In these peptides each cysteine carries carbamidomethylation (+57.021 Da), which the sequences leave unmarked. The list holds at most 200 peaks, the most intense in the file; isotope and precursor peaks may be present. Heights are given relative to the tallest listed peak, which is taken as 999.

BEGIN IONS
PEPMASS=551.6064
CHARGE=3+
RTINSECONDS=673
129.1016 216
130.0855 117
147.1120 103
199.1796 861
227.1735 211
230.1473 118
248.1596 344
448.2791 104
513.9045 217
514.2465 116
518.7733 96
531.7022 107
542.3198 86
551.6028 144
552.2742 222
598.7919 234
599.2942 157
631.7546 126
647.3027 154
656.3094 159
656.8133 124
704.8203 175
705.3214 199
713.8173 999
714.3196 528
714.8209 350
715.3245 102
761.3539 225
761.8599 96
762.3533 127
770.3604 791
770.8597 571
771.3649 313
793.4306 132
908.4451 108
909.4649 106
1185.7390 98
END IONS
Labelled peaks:
ion	m/z
y1-H2O	129.10
y1-NH3	130.09
y1	147.11
a2	199.18
b2	227.17
y2-H2O	230.15
y2	248.16
y4	448.28
y9++	518.77
precursor+++	551.60
y10++	598.79
y10++ 13C	599.29
y11-H2O++	647.30
y11++	656.31
y11++ 13C	656.81
y12-H2O++	704.82
y12-H2O++ 13C	705.32
y12++	713.82
y12++ 13C	714.32
y12++ 13C2	714.82
y12++ 13C3	715.32
y13-H2O++	761.35
y13-H2O++ 13C	761.86
y13++	770.36
y13++ 13C	770.86
y13++ 13C2	771.36
y7	793.43
y8	908.45
Candidate sequences:
- ILDDCKDHAHTVTK (0.99)
Chemical formula: C69H113N21O24S; Precursor mass error: -0.9 ppm; Matched intensity: 87%; Cleavages seen: 10 of 13; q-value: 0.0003; Taxon: Caenorhabditis elegans; Order not fixed by the main ion series: H8-H10, T11-V12

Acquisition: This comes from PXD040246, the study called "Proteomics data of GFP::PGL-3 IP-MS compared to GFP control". The sample was obtained from Caenorhabditis elegans. The sample: material: embryos; treatment: heat stress (26 °C); extract: GFP-Trap immunoprecipitation. Digestion enzyme: trypsin. For these measurements the instrument was Orbitrap Exploris 480 and fragmentation was done by HCD.